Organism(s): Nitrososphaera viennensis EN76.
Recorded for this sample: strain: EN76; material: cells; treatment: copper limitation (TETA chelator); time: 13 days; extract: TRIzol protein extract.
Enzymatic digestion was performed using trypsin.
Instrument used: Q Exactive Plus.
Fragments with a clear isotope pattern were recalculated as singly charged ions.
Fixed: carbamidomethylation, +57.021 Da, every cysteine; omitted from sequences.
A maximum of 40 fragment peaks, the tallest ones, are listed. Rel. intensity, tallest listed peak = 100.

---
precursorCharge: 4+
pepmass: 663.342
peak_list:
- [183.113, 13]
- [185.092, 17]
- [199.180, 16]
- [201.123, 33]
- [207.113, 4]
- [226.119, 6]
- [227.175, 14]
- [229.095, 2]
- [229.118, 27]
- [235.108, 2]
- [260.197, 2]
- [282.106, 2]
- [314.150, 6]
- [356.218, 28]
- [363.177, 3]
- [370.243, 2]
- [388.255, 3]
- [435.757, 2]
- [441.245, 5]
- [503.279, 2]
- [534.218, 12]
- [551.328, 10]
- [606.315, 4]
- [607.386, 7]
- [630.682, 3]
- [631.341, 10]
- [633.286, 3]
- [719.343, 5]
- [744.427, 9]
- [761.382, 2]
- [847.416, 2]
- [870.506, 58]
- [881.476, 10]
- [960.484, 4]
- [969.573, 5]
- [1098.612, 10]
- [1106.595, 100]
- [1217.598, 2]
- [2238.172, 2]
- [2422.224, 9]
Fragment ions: 260.20 -> y2 | 388.26 -> y3 | 503.28 -> y4 | 631.34 -> y5 | 744.43 -> y6 | 881.48 -> y7 | 441.25 -> y7^2 | 1106.60 -> y9 | 2238.17 -> y19 | 2422.22 -> y21 | 606.32 -> y21^4 | 229.12 -> b2 | 1217.60 -> b11 | 370.24 -> y3-18 | 201.12 -> a2 | 185.09 -> internal PS | 207.11 -> internal SF-28 | 226.12 -> internal PQ | 235.11 -> internal SF | 363.18 -> internal PQH | 534.22 -> internal PSFSD | 633.29 -> internal PSFSDV | 719.34 -> internal PQHIQD
Leading candidate: IDPSFSDVKDINNVPQHIQDQIK - 90%
Molecular formula: C116H184N32O39 | Theoretical neutral mass: 2649.3398 Da | Intensity explained: 60% | Cleavages seen: 10 of 22 | Organism: Nitrososphaera viennensis | Order not shown by the fragments: I1-D2, P3-S4, F5-I11, N12-V14, P15-Q16, I22-K23